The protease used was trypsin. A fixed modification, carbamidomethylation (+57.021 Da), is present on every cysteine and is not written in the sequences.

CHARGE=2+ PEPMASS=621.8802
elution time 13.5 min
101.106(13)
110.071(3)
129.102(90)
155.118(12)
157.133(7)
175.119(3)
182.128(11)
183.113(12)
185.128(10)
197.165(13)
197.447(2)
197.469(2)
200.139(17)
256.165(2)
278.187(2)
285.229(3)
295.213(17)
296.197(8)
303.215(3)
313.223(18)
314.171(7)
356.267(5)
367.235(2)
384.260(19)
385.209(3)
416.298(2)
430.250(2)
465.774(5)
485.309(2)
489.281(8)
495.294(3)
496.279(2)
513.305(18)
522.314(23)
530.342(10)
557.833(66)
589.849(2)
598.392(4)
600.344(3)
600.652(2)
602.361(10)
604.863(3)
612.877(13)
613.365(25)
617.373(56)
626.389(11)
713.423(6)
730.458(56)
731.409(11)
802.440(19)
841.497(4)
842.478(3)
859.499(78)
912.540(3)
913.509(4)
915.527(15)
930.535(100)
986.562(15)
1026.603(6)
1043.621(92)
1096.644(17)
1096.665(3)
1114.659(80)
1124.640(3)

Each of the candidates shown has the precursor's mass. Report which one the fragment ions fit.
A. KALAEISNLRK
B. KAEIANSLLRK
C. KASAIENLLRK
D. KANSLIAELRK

Chosen: A (KALAEISNLRK).

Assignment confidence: 0.99
Peak annotations: y8 at 930.535, y9 at 1043.621, y1-H2O at 129.102, y10 at 1114.659, y7 at 859.499, y10++ at 557.833, y5 at 617.373, y6 at 730.458, precursor-NH3++ at 613.365, y9++ at 522.314, b4 at 384.260, b5 at 513.305, b3 at 313.223, b10 at 1096.644, b3-H2O at 295.213, b2 at 200.139, precursor-H2O++ at 612.877, a1 at 101.106, b2-NH3 at 183.113, b2-H2O at 182.128, b6 at 626.389, y4 at 530.342, internal AL at 185.128, b3-NH3 at 296.197, internal AL-CO at 157.133, internal LAE at 314.171, y9-NH3 at 1026.603, b7 at 713.423, y8++ at 465.774, a4 at 356.267, y8-NH3 at 913.509, y7-H2O at 841.497, a6 at 598.392, b5-H2O at 495.294, y2 at 303.215, internal ALAE at 385.209, a3 at 285.229, y5-NH3 at 600.344, y7-NH3 at 842.478, y3 at 416.298, b4-NH3 at 367.235, y7++ at 430.250, internal ALA at 256.165, a5 at 485.309, b5-NH3 at 496.279